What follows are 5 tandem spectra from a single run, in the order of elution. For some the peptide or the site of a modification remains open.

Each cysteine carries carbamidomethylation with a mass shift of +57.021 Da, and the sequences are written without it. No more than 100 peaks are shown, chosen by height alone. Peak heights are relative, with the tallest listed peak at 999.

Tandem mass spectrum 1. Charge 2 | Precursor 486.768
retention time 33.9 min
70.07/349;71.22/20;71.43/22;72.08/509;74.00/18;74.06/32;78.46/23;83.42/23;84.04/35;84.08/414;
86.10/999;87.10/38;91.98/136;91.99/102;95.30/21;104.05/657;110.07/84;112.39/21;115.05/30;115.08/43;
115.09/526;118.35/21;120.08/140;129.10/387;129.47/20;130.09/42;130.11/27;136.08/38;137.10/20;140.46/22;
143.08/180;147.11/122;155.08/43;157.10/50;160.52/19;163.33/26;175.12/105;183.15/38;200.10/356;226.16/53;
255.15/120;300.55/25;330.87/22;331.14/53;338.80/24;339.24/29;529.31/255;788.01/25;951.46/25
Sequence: no confident match

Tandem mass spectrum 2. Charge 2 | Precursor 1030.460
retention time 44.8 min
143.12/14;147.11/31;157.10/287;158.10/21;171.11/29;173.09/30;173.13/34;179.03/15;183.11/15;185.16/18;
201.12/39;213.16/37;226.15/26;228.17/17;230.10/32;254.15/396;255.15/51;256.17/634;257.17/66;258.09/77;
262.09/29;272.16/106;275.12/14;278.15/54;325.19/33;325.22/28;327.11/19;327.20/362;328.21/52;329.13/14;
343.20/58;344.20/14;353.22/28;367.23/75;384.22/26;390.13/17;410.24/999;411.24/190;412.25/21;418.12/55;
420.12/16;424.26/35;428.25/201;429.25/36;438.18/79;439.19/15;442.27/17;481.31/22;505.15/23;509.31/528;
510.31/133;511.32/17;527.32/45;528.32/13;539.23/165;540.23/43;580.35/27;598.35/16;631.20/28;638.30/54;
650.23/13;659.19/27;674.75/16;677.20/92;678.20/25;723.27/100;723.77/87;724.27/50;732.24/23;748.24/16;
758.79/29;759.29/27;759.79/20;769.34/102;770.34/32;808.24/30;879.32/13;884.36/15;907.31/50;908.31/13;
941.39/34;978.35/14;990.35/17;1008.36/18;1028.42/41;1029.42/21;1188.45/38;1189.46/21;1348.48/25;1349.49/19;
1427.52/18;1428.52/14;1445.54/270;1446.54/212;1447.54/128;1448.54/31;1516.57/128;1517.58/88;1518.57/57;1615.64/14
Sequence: no reliable match

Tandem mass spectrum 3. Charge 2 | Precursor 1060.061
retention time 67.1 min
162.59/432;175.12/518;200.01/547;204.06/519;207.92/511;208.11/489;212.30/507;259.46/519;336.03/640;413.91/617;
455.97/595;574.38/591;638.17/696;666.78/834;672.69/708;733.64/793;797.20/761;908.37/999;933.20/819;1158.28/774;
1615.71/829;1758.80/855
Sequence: no peptide assigned

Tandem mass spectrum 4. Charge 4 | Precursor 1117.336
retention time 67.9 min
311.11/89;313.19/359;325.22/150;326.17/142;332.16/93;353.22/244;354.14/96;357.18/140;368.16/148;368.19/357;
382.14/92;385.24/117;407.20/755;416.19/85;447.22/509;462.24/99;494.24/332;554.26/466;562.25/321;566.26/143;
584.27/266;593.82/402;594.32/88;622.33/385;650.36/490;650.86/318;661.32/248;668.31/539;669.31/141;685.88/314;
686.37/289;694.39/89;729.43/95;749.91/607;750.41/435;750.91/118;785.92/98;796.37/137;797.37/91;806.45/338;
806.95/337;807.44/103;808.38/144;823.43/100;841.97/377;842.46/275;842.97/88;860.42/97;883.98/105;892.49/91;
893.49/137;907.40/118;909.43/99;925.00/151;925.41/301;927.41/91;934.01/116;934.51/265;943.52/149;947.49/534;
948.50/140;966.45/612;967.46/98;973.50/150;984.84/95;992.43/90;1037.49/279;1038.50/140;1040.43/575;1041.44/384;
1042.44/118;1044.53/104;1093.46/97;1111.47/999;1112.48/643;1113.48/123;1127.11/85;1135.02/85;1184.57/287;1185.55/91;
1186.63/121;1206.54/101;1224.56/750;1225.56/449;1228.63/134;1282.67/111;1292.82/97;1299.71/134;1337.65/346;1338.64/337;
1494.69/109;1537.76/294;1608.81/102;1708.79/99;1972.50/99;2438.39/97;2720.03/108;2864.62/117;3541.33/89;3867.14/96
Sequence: no reliable match

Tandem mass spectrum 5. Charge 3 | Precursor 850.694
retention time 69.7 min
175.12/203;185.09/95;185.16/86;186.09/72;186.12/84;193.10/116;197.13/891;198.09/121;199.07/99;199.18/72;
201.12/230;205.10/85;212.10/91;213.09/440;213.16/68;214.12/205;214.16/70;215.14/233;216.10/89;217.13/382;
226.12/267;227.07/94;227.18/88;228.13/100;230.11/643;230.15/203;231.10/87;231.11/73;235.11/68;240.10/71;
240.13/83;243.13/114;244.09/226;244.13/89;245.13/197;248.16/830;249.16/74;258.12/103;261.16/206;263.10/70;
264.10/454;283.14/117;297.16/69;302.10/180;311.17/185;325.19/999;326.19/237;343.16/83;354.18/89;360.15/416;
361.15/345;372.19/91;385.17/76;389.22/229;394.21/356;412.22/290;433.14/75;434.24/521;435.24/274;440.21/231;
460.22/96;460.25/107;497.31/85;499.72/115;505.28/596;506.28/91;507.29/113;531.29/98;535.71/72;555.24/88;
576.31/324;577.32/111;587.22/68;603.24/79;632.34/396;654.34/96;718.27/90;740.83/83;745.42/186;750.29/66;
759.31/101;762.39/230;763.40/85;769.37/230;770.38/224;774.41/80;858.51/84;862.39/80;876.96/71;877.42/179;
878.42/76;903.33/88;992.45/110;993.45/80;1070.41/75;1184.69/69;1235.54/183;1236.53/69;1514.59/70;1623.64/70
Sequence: none found

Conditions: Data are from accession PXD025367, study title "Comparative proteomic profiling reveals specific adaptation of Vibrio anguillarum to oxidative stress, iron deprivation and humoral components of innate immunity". The analysed material came from Vibrio anguillarum. Proteins were proteolysed with trypsin. Which instrument and fragmentation? Q Exactive and HCD.